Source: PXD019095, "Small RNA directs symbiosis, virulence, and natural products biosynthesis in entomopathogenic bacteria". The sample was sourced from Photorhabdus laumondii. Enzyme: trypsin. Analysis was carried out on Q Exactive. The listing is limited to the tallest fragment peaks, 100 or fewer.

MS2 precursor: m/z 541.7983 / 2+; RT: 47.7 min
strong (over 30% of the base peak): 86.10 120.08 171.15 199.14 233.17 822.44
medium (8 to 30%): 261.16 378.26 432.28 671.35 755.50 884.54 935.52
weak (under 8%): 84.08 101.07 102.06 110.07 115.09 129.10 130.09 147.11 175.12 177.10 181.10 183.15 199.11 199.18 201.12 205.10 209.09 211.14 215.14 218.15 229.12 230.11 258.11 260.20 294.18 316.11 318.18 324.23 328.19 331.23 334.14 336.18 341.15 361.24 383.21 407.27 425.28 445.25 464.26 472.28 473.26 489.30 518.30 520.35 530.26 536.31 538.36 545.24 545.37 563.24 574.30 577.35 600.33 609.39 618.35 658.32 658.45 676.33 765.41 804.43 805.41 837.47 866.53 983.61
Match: FLGFEQTLK
How sure: 99%
PTMs: none
Chemical formula: C52H79N11O14
Precursor mass error: +1.2 ppm
Protein: Glutamate dehydrogenase (GPY51_12675, A0A6L9JT33)
Organism: Photorhabdus laumondii
Peak assignments:
y1	147.11
y2	260.20
y3	361.24
y4	489.30
y5	618.35
y6	765.41
y6 2+	383.21
y7	822.44
y8	935.52
b2	261.16
b3	318.18
y1-H2O	129.10
y1-NH3	130.09
y4-NH3	472.28
y5-H2O	600.33
y7-H2O	804.43
a2	233.17
int GF-CO	177.10
int GF	205.10
int TL	215.14
int QT	230.11
int EQ	258.11
int GFE	334.14
imm(K-NH3)	84.08
imm(L/I)	86.10
imm(Q)	101.07
imm(E)	102.06
imm(F)	120.08
Probably co-isolated: VVEPLITLAK/2 at m/z 541.85, with b2 199.14, y2 218.15, b3 328.19, y3 331.23, y4 432.28, y5 545.37, y6 658.45, y7 755.50, y8 884.54, y9 983.61